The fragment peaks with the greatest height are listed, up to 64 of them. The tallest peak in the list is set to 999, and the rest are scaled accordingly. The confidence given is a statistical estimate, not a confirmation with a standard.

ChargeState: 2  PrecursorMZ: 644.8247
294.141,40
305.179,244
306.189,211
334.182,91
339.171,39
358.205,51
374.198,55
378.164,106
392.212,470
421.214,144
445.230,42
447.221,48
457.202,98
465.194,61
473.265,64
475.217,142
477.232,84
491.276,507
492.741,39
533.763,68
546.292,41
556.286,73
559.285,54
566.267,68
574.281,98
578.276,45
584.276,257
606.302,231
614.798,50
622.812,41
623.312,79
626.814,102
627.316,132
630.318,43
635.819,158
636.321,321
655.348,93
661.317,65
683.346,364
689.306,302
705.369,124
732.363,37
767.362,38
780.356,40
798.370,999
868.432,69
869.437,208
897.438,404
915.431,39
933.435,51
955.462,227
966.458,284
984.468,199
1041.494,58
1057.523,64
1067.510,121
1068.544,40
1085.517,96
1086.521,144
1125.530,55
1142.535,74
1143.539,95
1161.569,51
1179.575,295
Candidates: {"HT(-18.01)LSYVDVSTGK": "90%"}
PTMs: dehydration on T2 | Elemental formula: C57H89N15O19 | Intensity explained: 71%
Interpreted peaks:
305.179,y3
392.212,y4
491.276,y5
606.302,y6
705.369,y7
868.432,y8
955.462,y9
1068.544,y10
334.182,b3
421.214,b4
584.276,b5
683.346,b6
798.370,b7
897.438,b8
984.468,b9
492.741,b9++
1085.517,b10
1142.535,b11
374.198,y4-H2O
473.265,y5-H2O
566.267,b5-H2O
780.356,b7-H2O
966.458,b9-H2O
1067.510,b10-H2O
306.189,a3
556.286,a5
655.348,a6
869.437,a8
1057.523,a10
635.819,p-H2O++
378.164,int(YVD)
447.221,int(T(-18.01)LSY)
465.194,int(SYVD)
477.232,int(YVDV)
1143.539,b11 13C

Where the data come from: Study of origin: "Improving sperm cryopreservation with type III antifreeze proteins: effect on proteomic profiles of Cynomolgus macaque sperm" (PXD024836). Sample conditions: organism: Macaca fascicularis; material: sperm. The proteins underwent trypsin digestion. Data acquired on timsTOF Pro.